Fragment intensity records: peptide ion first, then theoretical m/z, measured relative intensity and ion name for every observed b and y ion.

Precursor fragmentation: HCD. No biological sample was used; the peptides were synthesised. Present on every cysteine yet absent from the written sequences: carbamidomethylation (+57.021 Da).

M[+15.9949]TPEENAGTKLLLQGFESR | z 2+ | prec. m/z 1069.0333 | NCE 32
175.119 [22] (y(1))
249.090 [13] (b(2))
262.151 [18] (y(2))
595.283 [28] (y(5))
723.342 [32] (y(6))
767.423 [17] (y(14)++)
836.426 [48] (y(7))
944.992 [100] (y(17)++)
949.510 [32] (y(8))
1062.594 [36] (y(9))
1190.689 [22] (y(10))
1291.737 [18] (y(11))
1348.758 [52] (y(12))
1419.795 [28] (y(13))
1533.838 [20] (y(14))

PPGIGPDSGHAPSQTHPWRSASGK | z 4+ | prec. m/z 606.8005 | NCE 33
147.113 [18] (y(1))
204.134 [8] (y(2))
291.166 [8] (y(3))
444.738 [59] (y(8)++)
458.220 [73] (b(10)++)
480.244 [19] (y(13)+++)
493.738 [26] (b(11)++)
503.923 [8] (y(14)+++)
513.267 [9] (y(9)++)
568.617 [9] (y(16)+++)
597.628 [17] (y(17)+++)
634.320 [27] (b(7))
668.321 [20] (y(19)+++)
671.337 [22] (y(12)++)
687.328 [26] (y(20)+++)
688.333 [16] (b(20)+++)
719.863 [100] (y(13)++)
721.352 [12] (b(8))
725.023 [11] (y(21)+++)
744.030 [18] (y(22)+++)
755.381 [34] (y(14)++)
776.381 [46] (y(23)+++)
778.373 [29] (b(9))
791.416 [9] (y(7))
852.422 [12] (y(16)++)
888.469 [91] (y(8))
895.938 [9] (y(17)++)
910.429 [8] (b(18)++)
915.432 [11] (b(10))
986.469 [16] (b(11))
1001.978 [11] (y(19)++)
1025.528 [9] (y(9))
1030.488 [14] (y(20)++)

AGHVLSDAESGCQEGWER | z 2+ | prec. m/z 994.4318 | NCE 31
175.119 [9] (y(1))
266.125 [100] (b(3))
304.162 [3] (y(2))
365.193 [51] (b(4))
478.277 [22] (b(5))
547.262 [13] (y(4))
565.309 [6] (b(6))
676.305 [3] (y(5))
680.336 [6] (b(7))
751.373 [4] (b(8))
804.363 [2] (y(6))
880.416 [5] (b(9))
930.402 [6] (y(16)++)
964.394 [2] (y(7))
967.448 [2] (b(10))
1021.416 [7] (y(8))
1108.448 [21] (y(9))
1237.490 [12] (y(10))
1308.527 [27] (y(11))
1423.554 [17] (y(12))
1441.601 [1] (b(14))
1510.586 [43] (y(13))
1623.670 [44] (y(14))
1722.739 [14] (y(15))

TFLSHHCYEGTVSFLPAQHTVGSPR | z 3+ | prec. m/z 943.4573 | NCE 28
175.119 [7] (y(1))
272.172 [6] (y(2))
377.204 [6] (y(7)++)
416.225 [5] (y(4))
525.278 [61] (y(10)++)
581.820 [7] (y(11)++)
616.341 [13] (y(6))
667.285 [10] (b(11)++)
753.400 [14] (y(7))
760.335 [18] (b(13)++)
890.412 [19] (b(15)++)
1049.549 [100] (y(10))
1162.633 [11] (y(11))
1235.584 [8] (b(22)++)
1309.701 [8] (y(12))
1396.733 [9] (y(13))

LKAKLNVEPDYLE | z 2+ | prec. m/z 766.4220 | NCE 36
148.060 [72] (y(1))
242.186 [38] (b(2))
261.145 [100] (y(2))
313.223 [25] (b(3))
384.261 [5] (b(7)++)
424.208 [7] (y(3))
441.318 [28] (b(4))
448.782 [13] (b(8)++)
497.308 [2] (b(9)++)
554.402 [20] (b(5))
554.822 [19] (b(10)++)
636.288 [28] (y(5))
668.445 [21] (b(6))
765.330 [2] (y(6))
767.514 [42] (b(7))
896.556 [85] (b(8))
993.609 [2] (b(9))
1108.636 [50] (b(10))
1271.699 [29] (b(11))
1290.658 [1] (y(11))

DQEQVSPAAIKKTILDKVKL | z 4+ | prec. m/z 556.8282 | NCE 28
132.102 [11] (y(1))
244.093 [100] (b(2))
260.197 [9] (y(2))
373.135 [30] (b(3))
487.360 [5] (y(4))
501.194 [10] (b(4))
513.340 [72] (y(14)+++)
542.350 [90] (y(15)+++)
575.373 [59] (y(16)+++)
593.400 [3] (y(10)++)
600.262 [9] (b(5))
602.387 [6] (y(5))
618.059 [34] (y(17)+++)
648.351 [4] (b(12)++)
649.942 [5] (y(11)++)
661.073 [38] (y(18)+++)
685.461 [7] (y(12)++)
687.294 [3] (b(6))
698.404 [7] (b(19)+++)
715.471 [5] (y(6))
720.979 [6] (y(13)++)
769.506 [52] (y(14)++)
813.022 [44] (y(15)++)
862.556 [24] (y(16)++)
929.603 [3] (y(8))